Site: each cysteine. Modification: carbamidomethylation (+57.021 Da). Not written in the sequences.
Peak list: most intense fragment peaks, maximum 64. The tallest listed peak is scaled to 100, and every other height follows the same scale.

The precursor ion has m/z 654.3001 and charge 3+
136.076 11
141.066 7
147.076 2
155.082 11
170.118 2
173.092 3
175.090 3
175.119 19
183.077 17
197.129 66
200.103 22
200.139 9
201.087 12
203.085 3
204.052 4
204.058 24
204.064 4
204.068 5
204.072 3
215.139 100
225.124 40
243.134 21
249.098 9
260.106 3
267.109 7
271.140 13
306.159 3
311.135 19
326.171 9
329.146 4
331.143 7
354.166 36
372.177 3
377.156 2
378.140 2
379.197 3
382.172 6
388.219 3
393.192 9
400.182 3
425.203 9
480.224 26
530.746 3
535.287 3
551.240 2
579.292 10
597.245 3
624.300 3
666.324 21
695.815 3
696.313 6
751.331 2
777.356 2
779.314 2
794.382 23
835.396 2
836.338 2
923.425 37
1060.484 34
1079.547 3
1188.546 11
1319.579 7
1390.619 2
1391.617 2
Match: ELEAQAMQHEQSVSSMR, 99%
Mods: none | Molecular formula: C78H129N25O30S2 | Backbone bonds with an ion: 14 of 16 | Precursor neutral mass: 1959.878 Da | Residues the ladder does not order: E1-L2, A4-Q5
Marked peaks:
* 173.092 = int EA-28
* 175.090 = int AM-28
* 175.119 = y1
* 183.077 = int EA-18
* 200.103 = int AQ
* 201.087 = int EA
* 203.085 = int AM
* 215.139 = a2
* 225.124 = b2-18
* 243.134 = b2
* 249.098 = int HE-18
* 260.106 = int MQ
* 267.109 = int HE
* 271.140 = int AQA
* 306.159 = y2
* 311.135 = int EAQ-18
* 329.146 = int EAQ
* 331.143 = int QAM
* 354.166 = b3-18
* 372.177 = b3
* 393.192 = y3
* 400.182 = int EAQA
* 425.203 = b4-18
* 480.224 = y4
* 530.746 = y9^2+
* 579.292 = y5
* 624.300 = b6-18
* 666.324 = y6
* 695.815 = y12^2+
* 751.331 = y13-17^2+
* 777.356 = y7-17
* 794.382 = y7
* 923.425 = y8
* 1060.484 = y9
* 1188.546 = y10
* 1319.579 = y11
* 1390.619 = y12
* 1391.617 = y12 isotope

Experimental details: Protein cleavage by trypsin. Mass spectrometer: Q Exactive.